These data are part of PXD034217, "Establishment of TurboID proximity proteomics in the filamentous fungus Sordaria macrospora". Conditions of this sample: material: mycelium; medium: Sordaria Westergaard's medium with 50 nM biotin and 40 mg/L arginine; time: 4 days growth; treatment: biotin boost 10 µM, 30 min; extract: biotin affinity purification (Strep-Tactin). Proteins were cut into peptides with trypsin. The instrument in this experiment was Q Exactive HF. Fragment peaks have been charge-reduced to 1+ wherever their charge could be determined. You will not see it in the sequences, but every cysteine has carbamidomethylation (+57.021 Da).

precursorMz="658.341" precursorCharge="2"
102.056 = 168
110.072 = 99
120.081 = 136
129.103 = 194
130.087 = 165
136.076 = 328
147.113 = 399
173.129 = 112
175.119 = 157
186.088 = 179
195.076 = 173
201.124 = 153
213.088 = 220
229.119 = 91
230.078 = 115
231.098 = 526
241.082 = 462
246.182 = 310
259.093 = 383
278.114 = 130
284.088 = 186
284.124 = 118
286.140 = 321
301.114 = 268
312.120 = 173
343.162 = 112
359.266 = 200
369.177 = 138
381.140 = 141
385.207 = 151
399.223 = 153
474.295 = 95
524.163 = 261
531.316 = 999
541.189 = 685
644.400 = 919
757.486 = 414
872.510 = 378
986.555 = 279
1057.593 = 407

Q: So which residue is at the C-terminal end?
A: Lysine, i.e. K.

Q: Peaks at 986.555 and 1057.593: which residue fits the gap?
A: A difference of 71.038 is observed; it matches alanine (A), residue mass 71.037.

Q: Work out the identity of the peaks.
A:
m/z 147.11: y1 +K
m/z 246.18: y2 +V
m/z 359.27: y3 +I
m/z 474.30: y4 +D
m/z 531.32: y5 +G
m/z 644.40: y6 +L
m/z 757.49: y7 +L
m/z 872.51: y8 +D
m/z 986.56: y9 +N
m/z 1057.59: y10 +A
m/z 259.09: b2 +EE
m/z 129.10: y1-H2O
m/z 130.09: y1-NH3
m/z 241.08: b2-H2O
m/z 312.12: b3-H2O
m/z 541.19: b5-H2O
m/z 102.06: a1
m/z 231.10: a2
m/z 186.09: AN internal
m/z 201.12: DL-CO internal
m/z 229.12: DL internal
m/z 230.08: ND internal
m/z 286.14: LGD internal
m/z 301.11: AND internal
m/z 343.16: NDL internal
m/z 385.21: GDIV internal
m/z 399.22: DLLG internal

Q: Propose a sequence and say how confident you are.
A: EEANDLLGDIVK 0.99

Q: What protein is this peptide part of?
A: Pyruvate carboxylase (SMACR_05967, A0A8S8ZUM7), residues 865 to 876.

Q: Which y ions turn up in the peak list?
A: y1, y2, y3, y4, y5, y6, y7, y8, y9 and y10.

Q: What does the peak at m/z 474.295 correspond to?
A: You are looking at y4 at m/z 474.295, which corresponds to the last 4 residues (DIVK), charge 1+.

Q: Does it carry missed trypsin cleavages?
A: Count: 0.